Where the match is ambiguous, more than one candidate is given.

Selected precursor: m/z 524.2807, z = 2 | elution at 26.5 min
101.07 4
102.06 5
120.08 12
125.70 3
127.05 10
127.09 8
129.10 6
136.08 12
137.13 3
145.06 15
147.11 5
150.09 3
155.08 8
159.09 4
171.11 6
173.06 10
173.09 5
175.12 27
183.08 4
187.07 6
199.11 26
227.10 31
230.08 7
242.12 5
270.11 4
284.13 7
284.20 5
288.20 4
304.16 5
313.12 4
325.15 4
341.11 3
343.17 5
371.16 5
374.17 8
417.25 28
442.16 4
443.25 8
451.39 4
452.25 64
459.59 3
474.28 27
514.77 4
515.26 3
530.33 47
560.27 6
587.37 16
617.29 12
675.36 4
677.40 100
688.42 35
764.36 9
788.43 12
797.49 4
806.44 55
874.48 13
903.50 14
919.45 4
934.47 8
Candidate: SGPEFILER, probability 99%
Theoretical neutral mass: 1046.5397 Da; Share of listed intensity explained: 66%; Protein match: Glycosyl transferase family 1 domain-containing protein (C3Y92_19975, A0A4V0YRF0); Location: 464-472; Stretches of unproven order: S1-G2
Ions assigned:
175.12	y1 +R
304.16	y2 +E
417.25	y3 +L
530.33	y4 +I
677.40	y5 +F
806.44	y6 +E
903.50	y7 +P
452.25	y7(2+)
145.06	b2 +SG
242.12	b3 +P
371.16	b4 +E
788.43	y6-H2O
443.25	y7-H2O(2+)
127.05	b2-H2O
343.17	a4
127.09	internal GP-CO
155.08	internal GP
199.11	internal PE-CO
227.10	internal PE
284.13	internal GPE
374.17	internal PEF
102.06	imm. E
120.08	imm. F

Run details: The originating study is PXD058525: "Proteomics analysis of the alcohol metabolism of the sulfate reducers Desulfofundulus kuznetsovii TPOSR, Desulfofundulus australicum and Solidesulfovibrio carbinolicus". Conditions of this sample: material: cells; genotype: wild type; treatment: electron donor: ethanol; dose: 20 mM; medium: sulfate basal medium with cobalt and vitamin B12; time: mid-exponential phase. Protease for the digest: trypsin. The spectra come from Orbitrap Exploris 480, and fragmentation was by HCD.